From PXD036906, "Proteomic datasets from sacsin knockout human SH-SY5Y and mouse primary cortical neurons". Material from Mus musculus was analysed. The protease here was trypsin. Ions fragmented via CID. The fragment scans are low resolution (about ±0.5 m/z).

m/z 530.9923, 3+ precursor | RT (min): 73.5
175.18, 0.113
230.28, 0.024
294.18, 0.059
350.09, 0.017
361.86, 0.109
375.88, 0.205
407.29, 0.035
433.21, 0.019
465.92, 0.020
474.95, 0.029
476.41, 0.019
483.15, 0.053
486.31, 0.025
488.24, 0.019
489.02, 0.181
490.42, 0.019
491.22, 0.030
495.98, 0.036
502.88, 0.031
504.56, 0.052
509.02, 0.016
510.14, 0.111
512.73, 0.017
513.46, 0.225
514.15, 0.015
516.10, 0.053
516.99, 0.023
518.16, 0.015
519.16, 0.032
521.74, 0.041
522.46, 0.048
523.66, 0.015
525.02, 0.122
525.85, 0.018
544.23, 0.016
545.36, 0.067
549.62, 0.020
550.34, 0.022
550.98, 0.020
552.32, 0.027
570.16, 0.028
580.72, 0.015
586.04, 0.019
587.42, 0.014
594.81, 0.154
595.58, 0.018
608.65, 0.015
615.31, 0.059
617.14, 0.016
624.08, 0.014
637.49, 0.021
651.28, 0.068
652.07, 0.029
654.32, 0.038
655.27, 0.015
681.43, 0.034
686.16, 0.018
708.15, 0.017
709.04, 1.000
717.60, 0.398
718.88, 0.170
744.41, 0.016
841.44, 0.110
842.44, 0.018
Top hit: [TMT6plex]-K[TMT6plex]YPELVLDR
Match probability: 99%
Modifications: a TMT 6/10/11-plex tag on the N-terminus and a TMT 6/10/11-plex tag on K1; Elemental formula: C68[13C]8H125N15[15N]2O19; Calculated monoisotopic mass: 1589.9547 Da; Precursor error: +0.2 ppm; Intensity explained: 49%; Measured neutral mass: 1589.955 Da
Fragment matches: y1 at 175.18 | b1++ at 294.18 | b2++ at 375.88 | b4++ at 489.02 | y8++ at 502.88 | prec-H2O+++ at 525.02 | b5++ at 545.36 | b6++ at 594.81 | y5 at 615.31 | b8++ at 709.04 | y7 at 841.44 | y7 isotope at 842.44